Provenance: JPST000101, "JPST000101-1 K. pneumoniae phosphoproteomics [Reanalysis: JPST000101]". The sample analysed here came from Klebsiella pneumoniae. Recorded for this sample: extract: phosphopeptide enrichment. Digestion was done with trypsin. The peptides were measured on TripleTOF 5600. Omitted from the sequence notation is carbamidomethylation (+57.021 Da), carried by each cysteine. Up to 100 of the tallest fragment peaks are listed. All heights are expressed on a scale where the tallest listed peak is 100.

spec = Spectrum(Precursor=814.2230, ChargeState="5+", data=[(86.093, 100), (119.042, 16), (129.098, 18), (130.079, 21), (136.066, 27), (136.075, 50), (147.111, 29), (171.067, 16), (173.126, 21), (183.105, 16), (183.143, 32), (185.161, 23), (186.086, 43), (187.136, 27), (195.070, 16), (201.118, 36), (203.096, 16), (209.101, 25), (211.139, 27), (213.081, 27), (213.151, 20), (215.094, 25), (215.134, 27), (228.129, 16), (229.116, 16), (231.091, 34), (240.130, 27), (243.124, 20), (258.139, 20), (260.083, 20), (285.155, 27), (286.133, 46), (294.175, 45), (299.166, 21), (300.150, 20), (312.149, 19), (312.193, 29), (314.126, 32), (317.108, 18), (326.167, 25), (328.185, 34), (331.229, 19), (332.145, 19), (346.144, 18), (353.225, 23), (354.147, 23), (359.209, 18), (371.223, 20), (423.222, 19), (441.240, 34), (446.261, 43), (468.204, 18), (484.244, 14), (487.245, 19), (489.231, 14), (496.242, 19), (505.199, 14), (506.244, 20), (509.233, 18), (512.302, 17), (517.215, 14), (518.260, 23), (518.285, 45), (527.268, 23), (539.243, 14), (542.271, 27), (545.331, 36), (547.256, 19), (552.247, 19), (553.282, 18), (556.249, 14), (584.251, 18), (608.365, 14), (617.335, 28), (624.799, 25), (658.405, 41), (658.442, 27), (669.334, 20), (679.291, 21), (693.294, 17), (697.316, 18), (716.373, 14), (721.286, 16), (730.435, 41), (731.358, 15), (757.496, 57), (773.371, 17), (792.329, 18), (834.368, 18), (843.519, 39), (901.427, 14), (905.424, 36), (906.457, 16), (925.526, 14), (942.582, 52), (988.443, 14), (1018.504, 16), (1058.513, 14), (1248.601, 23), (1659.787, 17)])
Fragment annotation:
147.111  y1
331.229  y3
446.261  y4
545.331  y5
658.405  y6
757.496  y7
697.316  b6
834.368  b7
905.424  b8
1018.504  b9
1248.601  b11
624.799  b11 2+
925.526  y9-NH3
312.149  b3-H2O
173.126  a2
136.075  Y immonium
Ranking:
1. ISEETHHALTELSTNAGYPITETLSGSGDLGQVLVDAIK (prob. 0.90)
Formula: C176H284N46O64
Calculated monoisotopic mass: 4066.0382 Da
Precursor error: +9.9 ppm
Matched intensity: 19%
Bonds covered: 11 of 38
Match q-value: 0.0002
Protein match: Universal stress protein (uspA, A6TFB3)
Measured neutral mass: 4066.079 Da
Stretches of unproven order: I1-H6, T10-E11, L12-Q32, A37-I38